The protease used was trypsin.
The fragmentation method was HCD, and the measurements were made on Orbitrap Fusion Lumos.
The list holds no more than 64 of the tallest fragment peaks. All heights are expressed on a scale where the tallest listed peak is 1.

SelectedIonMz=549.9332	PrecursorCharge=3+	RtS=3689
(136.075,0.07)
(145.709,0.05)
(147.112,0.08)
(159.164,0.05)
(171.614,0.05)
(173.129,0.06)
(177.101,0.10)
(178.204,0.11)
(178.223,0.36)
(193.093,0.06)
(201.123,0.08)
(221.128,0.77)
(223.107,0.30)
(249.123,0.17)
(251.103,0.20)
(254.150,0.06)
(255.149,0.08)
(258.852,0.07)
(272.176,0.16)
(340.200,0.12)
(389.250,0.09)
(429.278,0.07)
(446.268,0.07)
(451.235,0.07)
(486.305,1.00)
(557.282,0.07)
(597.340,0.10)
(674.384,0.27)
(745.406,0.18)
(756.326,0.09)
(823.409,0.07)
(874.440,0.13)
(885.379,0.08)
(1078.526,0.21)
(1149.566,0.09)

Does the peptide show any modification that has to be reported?
Yes, this peptide carries a diglycine remnant of ubiquitin on K12.

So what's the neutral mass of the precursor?
Taking the proton mass 1.00728 off the m/z and then multiplying by 3 gives 1646.778 Da.

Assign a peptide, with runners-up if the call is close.
* TFSYAGFEMQPK(gg)K, probability 0.98

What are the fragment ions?
Imm-Y	136.075
y1+	147.112
a2+	221.128
int. SY-CO	223.107
b2+	249.123
int. SY	251.103
int. PK(gg)	340.200
y2+	389.250
y3+	486.305
y4-NH3+	597.340
y5+	745.406
b7-H2O+	756.326
y6+	874.440
b8-H2O+	885.379
y8+	1078.526
y9+	1149.566